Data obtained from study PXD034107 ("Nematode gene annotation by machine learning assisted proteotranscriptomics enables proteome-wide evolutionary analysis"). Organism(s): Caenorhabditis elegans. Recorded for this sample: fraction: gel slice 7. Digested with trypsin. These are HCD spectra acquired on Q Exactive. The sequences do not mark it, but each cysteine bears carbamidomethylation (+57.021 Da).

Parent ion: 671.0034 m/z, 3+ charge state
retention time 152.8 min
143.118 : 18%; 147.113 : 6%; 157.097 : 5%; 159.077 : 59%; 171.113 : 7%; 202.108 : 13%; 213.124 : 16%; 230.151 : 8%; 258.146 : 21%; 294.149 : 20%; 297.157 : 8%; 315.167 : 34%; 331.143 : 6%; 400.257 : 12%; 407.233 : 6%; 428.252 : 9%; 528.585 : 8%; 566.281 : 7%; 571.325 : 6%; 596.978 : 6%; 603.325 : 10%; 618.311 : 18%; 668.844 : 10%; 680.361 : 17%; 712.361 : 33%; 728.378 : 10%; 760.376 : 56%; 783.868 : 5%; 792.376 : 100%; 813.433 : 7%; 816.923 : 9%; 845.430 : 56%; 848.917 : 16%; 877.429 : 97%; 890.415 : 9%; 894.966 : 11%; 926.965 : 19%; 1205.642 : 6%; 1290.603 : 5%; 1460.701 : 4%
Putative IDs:
1. SAVGICSMGVM[Oxidation]RPELIM[Oxidation]K - 0.98
Elemental formula: C83H147N23O26S4
Theoretical neutral mass: 2009.9770 Da
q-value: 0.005
Neutral mass: 2009.988 Da
Order taken from the database: S1-A2, G9-L15
Matched peaks:
y1: 147.11
y2: 294.15
y3: 407.23
y10: 1205.64
y10^2+: 603.33
y11^2+: 668.84
y12^2+: 712.36
y13^2+: 792.38
y14^2+: 848.92
y15^2+: 877.43
y16^2+: 926.97
y16^3+: 618.31
b2: 159.08
b3: 258.15
b4: 315.17
b5: 428.25
y10-CH4SO^2+: 571.33
y12-CH4SO^2+: 680.36
y13-CH4SO^2+: 760.38
y13-NH3^2+: 783.87
y14-CH4SO^2+: 816.92
y15-CH4SO^2+: 845.43
y16-CH4SO^2+: 894.97
b4-H2O: 297.16
a3: 230.15
a5: 400.26
AV-CO internal: 143.12
VG internal: 157.10
AV internal: 171.11
GIC internal: 331.14